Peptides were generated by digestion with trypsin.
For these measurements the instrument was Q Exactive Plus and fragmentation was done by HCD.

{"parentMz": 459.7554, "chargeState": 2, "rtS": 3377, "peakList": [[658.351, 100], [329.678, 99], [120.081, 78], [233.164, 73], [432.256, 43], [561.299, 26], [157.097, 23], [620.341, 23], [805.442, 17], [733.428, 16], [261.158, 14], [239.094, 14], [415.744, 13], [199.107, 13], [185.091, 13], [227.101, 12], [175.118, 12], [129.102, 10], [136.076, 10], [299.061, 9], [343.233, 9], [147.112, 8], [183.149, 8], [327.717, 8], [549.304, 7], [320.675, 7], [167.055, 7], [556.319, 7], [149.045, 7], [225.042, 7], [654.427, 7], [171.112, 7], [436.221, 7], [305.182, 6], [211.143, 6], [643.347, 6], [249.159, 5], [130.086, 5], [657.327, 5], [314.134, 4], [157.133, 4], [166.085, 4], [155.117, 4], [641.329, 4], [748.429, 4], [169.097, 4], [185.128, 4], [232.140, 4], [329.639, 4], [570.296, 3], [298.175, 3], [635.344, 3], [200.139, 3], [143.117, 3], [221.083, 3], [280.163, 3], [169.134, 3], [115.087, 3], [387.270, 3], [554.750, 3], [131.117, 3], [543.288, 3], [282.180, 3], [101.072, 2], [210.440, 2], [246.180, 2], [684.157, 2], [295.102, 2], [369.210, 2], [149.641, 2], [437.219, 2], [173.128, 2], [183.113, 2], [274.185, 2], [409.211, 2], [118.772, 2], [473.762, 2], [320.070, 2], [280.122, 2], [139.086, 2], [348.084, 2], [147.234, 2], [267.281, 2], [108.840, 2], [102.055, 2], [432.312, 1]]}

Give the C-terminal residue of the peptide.
Arginine [R].

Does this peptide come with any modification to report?
No modifications to list.

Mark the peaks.
175.118: y1; 232.140: y2; 432.256: y4; 561.299: y5; 658.351: y6; 329.678: y6(2+); 261.158: b2; 543.288: y5-H2O; 641.329: y6-NH3; 320.675: y6-H2O(2+); 233.164: a2; 143.117: int(IG-CO); 171.112: int(IG); 183.149: int(LP-CO); 199.107: int(PE-CO); 211.143: int(LP); 227.101: int(PE); 314.134: int(PES); 102.055: imm E; 120.081: imm F

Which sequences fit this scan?
FLPESIGR (fairly confident)

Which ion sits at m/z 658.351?
m/z 658.351 represents y6, namely the last 6 residues (PESIGR), charge 1+.

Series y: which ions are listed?
y1, y2, y4, y5 and y6.

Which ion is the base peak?
m/z 658.351, ion y6, the last 6 residues (PESIGR), charge 1+.

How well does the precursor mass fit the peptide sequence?
The calculated m/z equals 459.7558; accordingly, the error equals -0.9 ppm.